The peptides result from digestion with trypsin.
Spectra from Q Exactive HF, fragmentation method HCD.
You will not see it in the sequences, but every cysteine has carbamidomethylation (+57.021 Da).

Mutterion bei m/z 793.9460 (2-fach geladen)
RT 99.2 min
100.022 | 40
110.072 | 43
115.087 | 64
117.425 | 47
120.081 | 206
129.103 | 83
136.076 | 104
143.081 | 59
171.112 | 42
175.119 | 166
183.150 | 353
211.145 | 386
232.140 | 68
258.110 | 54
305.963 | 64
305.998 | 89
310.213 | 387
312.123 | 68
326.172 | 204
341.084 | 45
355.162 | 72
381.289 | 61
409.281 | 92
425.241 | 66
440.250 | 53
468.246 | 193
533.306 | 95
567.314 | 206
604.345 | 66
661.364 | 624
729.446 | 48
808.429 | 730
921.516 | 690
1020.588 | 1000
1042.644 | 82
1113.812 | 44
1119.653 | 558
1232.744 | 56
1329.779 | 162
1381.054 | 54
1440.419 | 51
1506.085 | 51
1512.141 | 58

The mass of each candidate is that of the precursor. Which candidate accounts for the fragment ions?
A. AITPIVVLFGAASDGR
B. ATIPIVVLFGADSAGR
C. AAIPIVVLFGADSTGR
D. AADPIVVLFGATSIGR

The answer is D.

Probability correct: 99%
Identified fragments:
mz,ion
175.119,y1
232.140,y2
533.306,y5
604.345,y6
661.364,y7
808.429,y8
921.516,y9
1020.588,y10
1119.653,y11
1232.744,y12
1329.779,y13
143.081,b2
258.110,b3
355.162,b4
468.246,b5
567.314,b6
115.087,a2
440.250,a5
171.112,int(IG)
183.150,int(PI-28)
211.145,int(PI)
310.213,int(PIV)
326.172,int(DPI)
409.281,int(PIVV)
425.241,int(DPIV)
120.081,imm. F